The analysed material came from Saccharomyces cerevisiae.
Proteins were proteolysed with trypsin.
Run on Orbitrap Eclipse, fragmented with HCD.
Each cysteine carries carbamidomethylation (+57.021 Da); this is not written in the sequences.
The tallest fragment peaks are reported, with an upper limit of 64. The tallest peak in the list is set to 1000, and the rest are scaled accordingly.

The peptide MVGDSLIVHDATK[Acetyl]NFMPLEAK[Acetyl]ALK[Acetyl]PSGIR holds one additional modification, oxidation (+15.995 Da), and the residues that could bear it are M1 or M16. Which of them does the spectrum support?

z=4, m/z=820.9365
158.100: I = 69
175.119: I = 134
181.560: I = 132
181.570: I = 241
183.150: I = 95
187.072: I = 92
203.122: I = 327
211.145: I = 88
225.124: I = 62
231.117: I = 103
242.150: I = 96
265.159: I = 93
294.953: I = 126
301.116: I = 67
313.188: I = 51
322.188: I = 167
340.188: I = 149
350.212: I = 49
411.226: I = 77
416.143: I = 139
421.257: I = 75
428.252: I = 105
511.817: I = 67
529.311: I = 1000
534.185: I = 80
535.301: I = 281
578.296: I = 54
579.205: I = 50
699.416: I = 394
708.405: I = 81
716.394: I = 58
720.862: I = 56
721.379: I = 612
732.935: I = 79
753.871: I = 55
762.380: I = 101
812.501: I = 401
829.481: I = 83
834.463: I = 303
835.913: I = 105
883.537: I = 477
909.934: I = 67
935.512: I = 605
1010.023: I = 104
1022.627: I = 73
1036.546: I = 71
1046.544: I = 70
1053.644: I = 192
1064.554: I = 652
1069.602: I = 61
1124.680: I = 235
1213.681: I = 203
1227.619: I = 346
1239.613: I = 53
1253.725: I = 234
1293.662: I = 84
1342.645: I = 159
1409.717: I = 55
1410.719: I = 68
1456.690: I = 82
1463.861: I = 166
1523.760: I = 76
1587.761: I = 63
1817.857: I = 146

The peptide is MVGDSLIVHDATK[Acetyl]NFM[Oxidation]PLEAK[Acetyl]ALK[Acetyl]PSGIR, with the modification on M16. The evidence from b2 at 231.117, b14^2 at 762.380 and b15^2 at 835.913 fits M16 and not M1.

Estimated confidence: 0.85
Annotated peaks:
y1: 175.119
internal-PL-CO: 183.150
internal-DA: 187.072
a2: 203.122
internal-PL: 211.145
b2: 231.117
internal-AK[Acetyl]: 242.150
y5^2: 265.159
internal-AK[Acetyl]A: 313.188
internal-PLE: 340.188
y6^2: 350.212
internal-PLEA: 411.226
y5: 529.311
y6: 699.416
b14-NH3^2: 753.871
b14^2: 762.380
y7: 812.501
b15^2: 835.913
y8: 883.537
y9: 1053.644
y10: 1124.680
b12: 1239.613
y11: 1253.725
b13: 1409.717
b13+i: 1410.719
y13: 1463.861
b14: 1523.760
b16: 1817.857